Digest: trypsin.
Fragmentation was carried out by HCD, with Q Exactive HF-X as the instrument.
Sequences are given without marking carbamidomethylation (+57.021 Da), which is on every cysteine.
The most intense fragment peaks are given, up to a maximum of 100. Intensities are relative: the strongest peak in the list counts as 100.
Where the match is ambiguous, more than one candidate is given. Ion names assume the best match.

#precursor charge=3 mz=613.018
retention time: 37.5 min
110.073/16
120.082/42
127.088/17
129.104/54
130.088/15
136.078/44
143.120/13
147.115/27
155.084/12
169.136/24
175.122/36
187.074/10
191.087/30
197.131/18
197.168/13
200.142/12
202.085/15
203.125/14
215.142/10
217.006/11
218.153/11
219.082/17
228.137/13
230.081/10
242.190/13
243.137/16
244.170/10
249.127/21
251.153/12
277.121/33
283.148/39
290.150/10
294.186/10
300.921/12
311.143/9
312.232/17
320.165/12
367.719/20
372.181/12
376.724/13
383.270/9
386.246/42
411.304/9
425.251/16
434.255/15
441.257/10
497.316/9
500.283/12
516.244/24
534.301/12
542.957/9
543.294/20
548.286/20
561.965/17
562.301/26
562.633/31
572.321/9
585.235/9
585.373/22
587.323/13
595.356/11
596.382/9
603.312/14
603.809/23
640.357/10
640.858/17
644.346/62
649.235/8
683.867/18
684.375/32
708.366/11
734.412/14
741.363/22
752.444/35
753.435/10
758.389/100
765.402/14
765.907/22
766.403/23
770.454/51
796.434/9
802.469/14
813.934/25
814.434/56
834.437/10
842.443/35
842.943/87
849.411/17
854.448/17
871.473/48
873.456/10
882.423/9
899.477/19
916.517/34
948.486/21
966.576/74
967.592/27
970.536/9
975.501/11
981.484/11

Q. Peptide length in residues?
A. Residues: 19.

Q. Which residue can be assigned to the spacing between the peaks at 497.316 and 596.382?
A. Observed 99.066, residue mass 99.068, matched to valine (V).

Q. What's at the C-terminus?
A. Lysine, K.

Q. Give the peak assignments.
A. 147.115 -> y1 | 218.153 -> y2 | 386.246 -> y4 | 587.323 -> y6 | 644.346 -> y7 | 758.389 -> y8 | 871.473 -> y9 | 970.536 -> y10 | 534.301 -> y11^2 | 497.316 -> b5 | 596.382 -> b6 | 770.454 -> b8 | 434.255 -> b9^2 | 966.576 -> b10 | 129.104 -> y1-18 | 130.088 -> y1-17 | 200.142 -> y2-18 | 741.363 -> y8-17 | 854.448 -> y9-17 | 752.444 -> b8-18 | 376.724 -> b8-18^2 | 425.251 -> b9-18^2

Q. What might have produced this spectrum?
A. KPATVVSSPVLNGSNPAAK
Conf.: almost certain, 99%

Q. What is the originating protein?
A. Peptidoglycan glycosyltransferase (CKN69_10375, A0A7Z8CZ41, Carnobacterium divergens), residues 646 to 664.

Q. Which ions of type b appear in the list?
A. b5, b6, b8, b9 and b10.

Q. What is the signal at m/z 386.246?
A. The peak at m/z 386.246 is y4: the last 4 residues (PAAK), charge 1+.